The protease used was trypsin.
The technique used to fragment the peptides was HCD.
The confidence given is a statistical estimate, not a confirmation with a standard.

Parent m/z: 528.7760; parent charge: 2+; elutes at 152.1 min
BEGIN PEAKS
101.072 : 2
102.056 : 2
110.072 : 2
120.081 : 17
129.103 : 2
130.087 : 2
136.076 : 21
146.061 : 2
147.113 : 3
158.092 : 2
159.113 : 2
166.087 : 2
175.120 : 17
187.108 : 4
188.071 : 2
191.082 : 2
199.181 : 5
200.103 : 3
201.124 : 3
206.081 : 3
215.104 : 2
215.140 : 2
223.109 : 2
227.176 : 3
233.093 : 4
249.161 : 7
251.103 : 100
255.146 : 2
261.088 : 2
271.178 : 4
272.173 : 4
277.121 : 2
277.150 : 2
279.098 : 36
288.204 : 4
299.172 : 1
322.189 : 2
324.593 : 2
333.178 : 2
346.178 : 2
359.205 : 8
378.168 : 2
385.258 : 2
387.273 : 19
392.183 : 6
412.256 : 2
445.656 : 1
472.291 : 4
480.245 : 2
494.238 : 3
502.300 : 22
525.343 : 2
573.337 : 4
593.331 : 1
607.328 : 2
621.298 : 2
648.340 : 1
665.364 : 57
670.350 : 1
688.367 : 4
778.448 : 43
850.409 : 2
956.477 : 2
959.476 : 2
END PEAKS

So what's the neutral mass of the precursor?
1055.537 Da, obtained as 2 × (m/z − 1.00728).

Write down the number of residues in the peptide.
Peptide length = 8 residues.

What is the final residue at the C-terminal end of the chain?
Arginine [R].

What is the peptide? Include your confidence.
DYLYDVLR
Chance of being right: 0.99

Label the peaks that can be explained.
a(2) at 251.10, y(5) at 665.36, y(6) at 778.45, b(2) at 279.10, y(4) at 502.30, imm. Y at 136.08, y(3) at 387.27, y(1) at 175.12, b(3) at 392.18, y(2) at 288.20, int(DV-CO) at 187.11, y(2)-NH3 at 271.18, int(DV) at 215.10, int(YDV) at 378.17, b(2)-H2O at 261.09, y(1)-NH3 at 158.09, y(5)-NH3 at 648.34
Likely co-fragmented peptide: HLQDLQDIFDPSR, 3+, precursor 528.60. Ions: y(3) at 359.21, b(4) at 494.24, y(5) at 621.30, b(7) at 850.41